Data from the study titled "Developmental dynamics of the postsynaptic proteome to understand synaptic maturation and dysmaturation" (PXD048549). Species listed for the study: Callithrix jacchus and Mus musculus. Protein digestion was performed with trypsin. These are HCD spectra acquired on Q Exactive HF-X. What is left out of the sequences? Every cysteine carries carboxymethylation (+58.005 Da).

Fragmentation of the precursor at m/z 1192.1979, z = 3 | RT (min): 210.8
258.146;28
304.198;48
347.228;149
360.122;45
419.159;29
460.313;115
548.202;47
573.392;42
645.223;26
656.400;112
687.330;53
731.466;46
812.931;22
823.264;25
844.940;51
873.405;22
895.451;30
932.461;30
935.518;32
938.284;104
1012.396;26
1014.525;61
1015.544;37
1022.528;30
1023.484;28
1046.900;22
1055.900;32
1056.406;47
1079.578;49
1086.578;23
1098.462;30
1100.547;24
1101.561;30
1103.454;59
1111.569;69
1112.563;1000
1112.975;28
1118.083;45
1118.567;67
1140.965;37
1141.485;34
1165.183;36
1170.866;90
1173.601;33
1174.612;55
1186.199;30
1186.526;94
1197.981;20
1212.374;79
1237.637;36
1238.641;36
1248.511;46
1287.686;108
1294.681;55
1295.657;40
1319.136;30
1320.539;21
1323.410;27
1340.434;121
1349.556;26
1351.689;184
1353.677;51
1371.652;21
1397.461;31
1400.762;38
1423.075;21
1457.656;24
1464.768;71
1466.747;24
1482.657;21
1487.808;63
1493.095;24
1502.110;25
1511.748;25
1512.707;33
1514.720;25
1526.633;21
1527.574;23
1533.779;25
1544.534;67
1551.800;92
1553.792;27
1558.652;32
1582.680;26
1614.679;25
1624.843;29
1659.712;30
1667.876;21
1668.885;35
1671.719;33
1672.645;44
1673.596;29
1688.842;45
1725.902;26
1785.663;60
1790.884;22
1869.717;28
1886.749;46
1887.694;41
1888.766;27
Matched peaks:
- 347.228: y3
- 460.313: y4
- 573.392: y5
- 731.466: y7
- 935.518: y9
- 1079.578: y11
- 1237.637: y13
- 1294.681: y14
- 1351.689: y15
- 1464.768: y16
- 1551.800: y17
- 1688.842: y18
- 844.940: y18(2+)
- 895.451: y19(2+)
- 1118.083: y23(2+)
- 1238.641: y25(2+)
- 1319.136: y26(2+)
- 258.146: b2
- 419.159: b3
- 548.202: b4
- 823.264: b6
- 938.284: b7
- 1212.374: b9
- 1340.434: b10
- 1397.461: b11
- 1544.534: b12
- 1785.663: b14
- 1886.749: b15
- 1012.396: b16(2+)
- 1055.900: b17(2+)
- 1140.965: b19(2+)
- 1197.981: b21(2+)
- 1248.511: b22(2+)
- 1320.539: b24(2+)
- 1614.679: b30(2+)
- 1287.686: y15-CH4SO
- 1487.808: y17-CH4SO
- 1533.779: y17-H2O
- 812.931: y18-CH4SO(2+)
- 1725.902: y19-CH4SO
- 1173.601: y24-NH3(2+)
- 645.223: b5-NH3
- 1323.410: b10-NH3
- 1869.717: b15-NH3
- 1046.900: b17-H2O(2+)
- 1103.454: b18-H2O(2+)
- 1493.095: b28-NH3(2+)
- 1170.866: p-CH4SO(3+)
- 1186.199: p-H2O(3+)
- 1186.526: p-NH3(3+)
- 1056.406: b17(2+) iso1
Plausible peptides: {"KECENCDCLQGFQLTHSLGGGTGSGM[+15.9949]GTLLISK": 0.99}
PTMs: oxidation on M26
Error: -0.4 ppm
Share of listed intensity explained: 50%
Bond coverage: 24 of 32
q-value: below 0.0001
Neutral mass: 3573.572 Da
Stretches of unproven order: K1-E2, N5-C6, Q13-L14, G23-S24, G25-M26, G27-T28, I31-K33